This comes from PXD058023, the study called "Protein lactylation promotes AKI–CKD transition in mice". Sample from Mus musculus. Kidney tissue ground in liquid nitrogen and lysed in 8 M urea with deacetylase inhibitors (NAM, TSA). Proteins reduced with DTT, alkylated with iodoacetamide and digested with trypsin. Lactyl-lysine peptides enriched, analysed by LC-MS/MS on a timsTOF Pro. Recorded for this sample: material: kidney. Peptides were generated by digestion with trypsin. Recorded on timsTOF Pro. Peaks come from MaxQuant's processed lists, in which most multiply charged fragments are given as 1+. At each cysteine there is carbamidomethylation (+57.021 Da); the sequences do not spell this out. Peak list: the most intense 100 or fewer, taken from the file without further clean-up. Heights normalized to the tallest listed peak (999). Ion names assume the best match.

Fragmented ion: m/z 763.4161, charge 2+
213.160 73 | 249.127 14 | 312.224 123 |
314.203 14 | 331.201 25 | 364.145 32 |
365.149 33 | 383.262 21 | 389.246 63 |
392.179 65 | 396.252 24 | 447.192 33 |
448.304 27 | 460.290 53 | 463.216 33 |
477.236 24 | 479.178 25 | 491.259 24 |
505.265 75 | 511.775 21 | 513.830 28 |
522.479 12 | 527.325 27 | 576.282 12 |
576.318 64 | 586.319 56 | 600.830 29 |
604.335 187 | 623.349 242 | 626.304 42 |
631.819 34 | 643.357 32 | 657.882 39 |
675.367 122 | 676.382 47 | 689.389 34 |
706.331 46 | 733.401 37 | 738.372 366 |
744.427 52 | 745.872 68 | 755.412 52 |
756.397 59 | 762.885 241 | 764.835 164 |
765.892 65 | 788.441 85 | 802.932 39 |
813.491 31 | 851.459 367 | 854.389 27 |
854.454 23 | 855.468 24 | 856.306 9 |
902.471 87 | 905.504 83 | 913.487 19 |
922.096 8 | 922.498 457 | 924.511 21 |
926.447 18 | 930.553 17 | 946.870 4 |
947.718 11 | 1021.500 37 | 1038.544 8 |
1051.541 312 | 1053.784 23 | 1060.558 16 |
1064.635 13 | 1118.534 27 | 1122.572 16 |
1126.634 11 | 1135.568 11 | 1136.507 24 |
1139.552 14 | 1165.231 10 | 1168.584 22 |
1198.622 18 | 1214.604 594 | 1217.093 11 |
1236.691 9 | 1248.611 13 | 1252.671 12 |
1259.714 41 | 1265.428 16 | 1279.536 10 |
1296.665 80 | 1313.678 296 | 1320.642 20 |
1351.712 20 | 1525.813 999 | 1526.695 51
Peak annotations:
ion	m/z
y2	389.25
y3	460.29
y4	623.35
y5	738.37
y6	851.46
y7	922.50
y8	1051.54
y9	1214.60
y10	1313.68
b2	213.16
b3	312.22
b5	604.34
b6	675.37
b7	788.44
b11	1351.71
y10-NH3	1296.67
b5-H2O	586.32
int. VYE	392.18
int. VYEA	463.22
int. YEAL	477.24
int. LVYE	505.27
Plausible peptides: {"VLVYEALDYAK[hydroxyisobutyryl]R": 0.90}
Modifications: hydroxyisobutyrylation on K11
Elemental formula: C71H112N16O21
Calculated mass: 1524.8188 Da
Mass error: -0.8 ppm
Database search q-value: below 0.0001
From protein: Regulator of microtubule dynamics protein 1 (Rmdn1, Q9DCV4)
Species: Mus musculus
Precursor neutral mass: 1524.818 Da